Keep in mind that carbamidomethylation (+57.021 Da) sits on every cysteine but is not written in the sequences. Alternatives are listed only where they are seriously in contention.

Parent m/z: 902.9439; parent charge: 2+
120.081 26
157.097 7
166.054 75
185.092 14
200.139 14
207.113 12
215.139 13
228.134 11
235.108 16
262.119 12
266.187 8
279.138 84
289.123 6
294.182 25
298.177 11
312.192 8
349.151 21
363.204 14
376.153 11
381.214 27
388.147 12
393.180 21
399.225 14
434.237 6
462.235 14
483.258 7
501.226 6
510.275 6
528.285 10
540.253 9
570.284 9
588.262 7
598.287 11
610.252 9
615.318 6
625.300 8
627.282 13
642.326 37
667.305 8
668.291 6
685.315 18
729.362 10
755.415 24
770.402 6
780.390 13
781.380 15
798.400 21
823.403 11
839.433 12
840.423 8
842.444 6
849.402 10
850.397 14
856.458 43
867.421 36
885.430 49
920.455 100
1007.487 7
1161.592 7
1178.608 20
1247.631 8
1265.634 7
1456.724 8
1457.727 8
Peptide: SPITGNDLSPPVSFNLM[+15.9949]
Estimated probability: 99%
Alternatives: none in contention
Modified residues: oxidation on M17
Molecular formula: C79H125N19O27S
Monoisotopic mass: 1803.8713 Da
Mass error: +1.1 ppm
Explained intensity: 84%
Cleavages seen: 13 of 16
Observed mass: 1803.873 Da
Specificity: one end was not made by the enzyme
Fragment ions: F immonium 120.08, a2 157.10, y1 166.05, b2 185.09, internal-NL-CO 200.14, internal-SF-CO 207.11, y2-CH4SO 215.14, internal-NL 228.13, internal-SF 235.11, internal-FN 262.12, y2 279.14, internal-PPV 294.18, b3 298.18, internal-PIT 312.19, internal-SFN 349.15, y3-NH3 376.15, b4-H2O 381.21, internal-TGND 388.15, y3 393.18, b4 399.23, internal-SFNL 462.24, internal-PITGN 483.26, internal-PPVSF 528.29, y4 540.25, b6 570.28, internal-PITGND 598.29, y5-NH3 610.25, y5 627.28, internal-PPVSFN 642.33, b7-H2O 667.31, b7-NH3 668.29, b7 685.32, a8 770.40, b8-H2O 780.39, b8-NH3 781.38, b8 798.40, y7 823.40, y8-CH4SO 856.46, b9-H2O 867.42, b9 885.43, y8 920.46, y9 1007.49, b12 1178.61, b13-H2O 1247.63, b13 1265.63

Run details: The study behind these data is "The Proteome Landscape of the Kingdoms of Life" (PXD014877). Experimental condition: organism: Gallus gallus; fraction: high-pH fraction 7. Enzymatic digestion was performed using trypsin. How were the spectra acquired? On Q Exactive, using HCD.